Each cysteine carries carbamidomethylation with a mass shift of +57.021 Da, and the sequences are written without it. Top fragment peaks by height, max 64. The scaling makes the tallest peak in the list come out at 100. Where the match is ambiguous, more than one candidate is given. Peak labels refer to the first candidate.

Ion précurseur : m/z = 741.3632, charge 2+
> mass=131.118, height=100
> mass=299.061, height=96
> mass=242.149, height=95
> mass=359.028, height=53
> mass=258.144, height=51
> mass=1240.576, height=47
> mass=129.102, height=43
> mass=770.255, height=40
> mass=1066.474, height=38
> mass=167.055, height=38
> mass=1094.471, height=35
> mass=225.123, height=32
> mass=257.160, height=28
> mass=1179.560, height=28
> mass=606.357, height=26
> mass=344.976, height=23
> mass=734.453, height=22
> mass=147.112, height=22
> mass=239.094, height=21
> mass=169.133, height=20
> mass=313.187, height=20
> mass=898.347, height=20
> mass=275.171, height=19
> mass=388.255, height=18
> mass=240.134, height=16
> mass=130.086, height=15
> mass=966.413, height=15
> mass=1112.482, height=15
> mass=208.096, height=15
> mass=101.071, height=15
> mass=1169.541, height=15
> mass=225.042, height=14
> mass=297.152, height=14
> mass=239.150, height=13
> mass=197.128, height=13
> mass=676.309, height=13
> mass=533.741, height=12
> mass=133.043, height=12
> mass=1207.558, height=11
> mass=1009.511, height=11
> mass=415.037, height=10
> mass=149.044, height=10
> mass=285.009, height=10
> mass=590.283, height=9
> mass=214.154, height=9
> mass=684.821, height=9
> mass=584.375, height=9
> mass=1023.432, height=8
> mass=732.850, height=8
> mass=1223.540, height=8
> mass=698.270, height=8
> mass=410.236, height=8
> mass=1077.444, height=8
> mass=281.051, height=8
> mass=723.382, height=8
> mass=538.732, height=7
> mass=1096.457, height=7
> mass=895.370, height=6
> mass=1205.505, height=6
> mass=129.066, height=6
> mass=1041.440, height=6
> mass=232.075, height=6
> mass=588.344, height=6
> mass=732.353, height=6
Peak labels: 147.112 (y1 +K) | 275.171 (y2 +Q) | 388.255 (y3 +L) | 584.375 (y5 +PV) | 1009.511 (y8 +CD[Cation:Na]K) | 1169.541 (y9 +C) | 1240.576 (y10 +A) | 684.821 (y11^2+ +Q) | 242.149 (b2 +LQ) | 313.187 (b3 +A) | 770.255 (b6 +CCD[Cation:Na]) | 898.347 (b7 +K) | 1094.471 (b9 +PV) | 1207.558 (b10 +L) | 129.102 (y1-H2O) | 130.086 (y1-NH3) | 257.160 (y2-H2O) | 258.144 (y2-NH3) | 1223.540 (y10-NH3) | 676.309 (y11-NH3^2+) | 225.123 (b2-NH3) | 1077.444 (b9-NH3) | 538.732 (b9-H2O^2+) | 214.154 (a2) | 1066.474 (a9) | 1179.560 (a10) | 732.353 (prec-H2O^2+) | 732.850 (prec-NH3^2+) | 101.071 (imm(Q)) | 133.043 (imm(C(cam)))
Possible sequences:
1. LQACCDKPVLQK plus a sodium ion in place of a proton (+21.982 Da), site not determined: 0.90
Protein: Albumin (Alb, P02770)
Residues: 299-310

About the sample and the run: The sample was prepared from Rattus norvegicus. Recorded for this sample: method: nanoLC-MS/MS, data-dependent acquisition, label-free. Digestion protease: trypsin.